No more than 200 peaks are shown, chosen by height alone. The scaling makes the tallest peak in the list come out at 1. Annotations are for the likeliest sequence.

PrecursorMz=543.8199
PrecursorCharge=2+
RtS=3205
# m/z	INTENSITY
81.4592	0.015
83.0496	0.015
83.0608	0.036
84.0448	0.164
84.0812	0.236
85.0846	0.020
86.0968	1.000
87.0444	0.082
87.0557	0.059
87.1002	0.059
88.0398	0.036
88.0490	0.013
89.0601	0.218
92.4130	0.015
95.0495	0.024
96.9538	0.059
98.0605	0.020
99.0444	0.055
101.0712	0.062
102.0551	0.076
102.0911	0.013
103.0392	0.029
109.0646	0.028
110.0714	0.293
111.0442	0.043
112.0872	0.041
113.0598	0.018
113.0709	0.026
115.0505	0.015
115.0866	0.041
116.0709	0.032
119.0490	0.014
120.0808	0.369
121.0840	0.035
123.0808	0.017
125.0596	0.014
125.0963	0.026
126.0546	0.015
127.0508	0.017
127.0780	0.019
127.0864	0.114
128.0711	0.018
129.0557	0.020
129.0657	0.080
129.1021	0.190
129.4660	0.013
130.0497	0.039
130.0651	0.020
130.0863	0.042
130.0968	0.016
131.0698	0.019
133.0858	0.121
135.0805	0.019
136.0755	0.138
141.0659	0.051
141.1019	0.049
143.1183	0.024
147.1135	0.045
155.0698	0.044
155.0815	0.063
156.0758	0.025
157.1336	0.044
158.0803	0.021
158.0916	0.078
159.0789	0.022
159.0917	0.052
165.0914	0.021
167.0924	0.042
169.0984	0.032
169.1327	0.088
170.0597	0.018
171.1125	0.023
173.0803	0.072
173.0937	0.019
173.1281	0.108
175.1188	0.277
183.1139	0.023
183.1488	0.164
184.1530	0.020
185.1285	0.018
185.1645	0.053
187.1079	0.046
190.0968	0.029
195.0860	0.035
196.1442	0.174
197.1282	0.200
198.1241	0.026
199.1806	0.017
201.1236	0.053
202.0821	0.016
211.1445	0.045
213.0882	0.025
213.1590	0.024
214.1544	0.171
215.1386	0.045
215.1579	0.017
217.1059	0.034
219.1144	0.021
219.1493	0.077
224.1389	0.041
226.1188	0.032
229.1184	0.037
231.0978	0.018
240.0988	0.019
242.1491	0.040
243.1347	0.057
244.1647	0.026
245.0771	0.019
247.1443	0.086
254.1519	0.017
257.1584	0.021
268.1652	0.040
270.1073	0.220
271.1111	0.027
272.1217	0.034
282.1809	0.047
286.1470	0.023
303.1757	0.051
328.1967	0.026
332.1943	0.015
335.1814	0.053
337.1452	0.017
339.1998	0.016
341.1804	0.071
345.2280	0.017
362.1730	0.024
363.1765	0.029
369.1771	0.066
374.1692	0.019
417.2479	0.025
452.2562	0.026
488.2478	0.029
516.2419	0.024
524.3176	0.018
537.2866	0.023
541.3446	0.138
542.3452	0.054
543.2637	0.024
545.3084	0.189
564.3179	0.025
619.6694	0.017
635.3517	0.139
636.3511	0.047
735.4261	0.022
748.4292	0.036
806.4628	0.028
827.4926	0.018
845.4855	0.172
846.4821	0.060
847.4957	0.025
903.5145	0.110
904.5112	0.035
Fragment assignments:
  175.1188 y1 +R
  417.2479 y3 +LE
  564.3179 y4 +F
  635.3517 y5 +A
  748.4292 y6 +I
  845.4855 y7 +P
  242.1491 b2 +QL
  339.1998 b3 +P
  158.0916 y1-NH3
  286.1470 y2-H2O
  224.1389 b2-H2O
  101.0712 a1
  214.1544 a2
  282.1809 internal PIA
  332.1943 internal IAF
  84.0448 E-H2O immonium
  86.0968 L/I immonium
  102.0551 E immonium
  112.0872 R-NH3 immonium
  120.0808 F immonium
  87.1002 L/I immonium M+1
  121.0840 F immonium M+1
  215.1579 a2 M+1
  636.3511 y5 M+1
  846.4821 y7 M+1
Ranked matches:
1) QLPIAFLER 0.50
2) QIPIAFLER 0.50
Mass alone cannot separate the I and L versions.

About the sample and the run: The protease used was trypsin. Fragmentation method: HCD.